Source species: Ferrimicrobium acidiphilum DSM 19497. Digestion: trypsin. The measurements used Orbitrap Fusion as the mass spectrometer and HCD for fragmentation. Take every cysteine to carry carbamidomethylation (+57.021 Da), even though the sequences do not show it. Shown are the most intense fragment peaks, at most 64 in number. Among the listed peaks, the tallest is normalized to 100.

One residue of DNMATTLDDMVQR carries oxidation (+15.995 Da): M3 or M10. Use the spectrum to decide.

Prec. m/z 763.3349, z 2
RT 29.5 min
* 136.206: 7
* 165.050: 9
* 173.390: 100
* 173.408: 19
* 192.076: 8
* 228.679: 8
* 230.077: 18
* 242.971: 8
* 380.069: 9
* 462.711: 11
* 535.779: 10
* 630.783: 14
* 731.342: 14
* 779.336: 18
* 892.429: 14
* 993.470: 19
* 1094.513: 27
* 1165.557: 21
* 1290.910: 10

With the modification at M10, the peptide reads DNMATTLDDM(+15.99)VQR. Localization to M10 is in line with y8 at 993.470, y9 at 1094.513 and y10 at 1165.557; localization to M3 is not.

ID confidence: confident, 99%
Explained peaks:
mz,ion
230.077,b2
731.342,precursor-CH4SO++
779.336,y6
892.429,y7
993.470,y8
1094.513,y9
1165.557,y10